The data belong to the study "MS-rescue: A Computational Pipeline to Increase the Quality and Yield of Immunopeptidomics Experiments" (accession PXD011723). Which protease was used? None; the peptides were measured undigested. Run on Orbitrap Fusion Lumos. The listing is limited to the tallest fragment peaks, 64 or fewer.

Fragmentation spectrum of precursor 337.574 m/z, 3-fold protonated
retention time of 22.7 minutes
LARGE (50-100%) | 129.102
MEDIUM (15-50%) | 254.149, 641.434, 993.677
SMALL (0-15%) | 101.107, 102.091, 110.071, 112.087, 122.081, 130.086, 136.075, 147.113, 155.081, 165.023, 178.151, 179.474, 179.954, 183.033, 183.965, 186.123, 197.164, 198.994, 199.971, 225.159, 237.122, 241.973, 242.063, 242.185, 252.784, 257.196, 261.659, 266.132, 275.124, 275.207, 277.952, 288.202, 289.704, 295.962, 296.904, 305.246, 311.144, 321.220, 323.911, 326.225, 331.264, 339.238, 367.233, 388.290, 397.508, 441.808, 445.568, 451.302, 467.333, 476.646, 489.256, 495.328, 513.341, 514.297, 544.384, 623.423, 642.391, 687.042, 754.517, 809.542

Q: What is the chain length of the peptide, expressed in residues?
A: Residue count: 9.

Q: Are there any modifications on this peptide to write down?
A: Nope.

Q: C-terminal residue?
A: K, lysine.

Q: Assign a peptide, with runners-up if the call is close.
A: KLKPGVIKK [secure]

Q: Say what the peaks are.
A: 129.102: y1-H2O; 641.434: y6; 254.149: internal PGV; 242.185: b2; 275.207: y2; 147.113: y1; 495.328: internal PGVIK; 367.233: internal PGVI; 388.290: y3; 321.220: y6 2+; 130.086: y1-NH3; 339.238: internal LKP; 623.423: b6; 544.384: y5; 257.196: y2-H2O; 467.333: b4; 441.808: y8 2+; 225.159: b2-NH3; 101.107: a1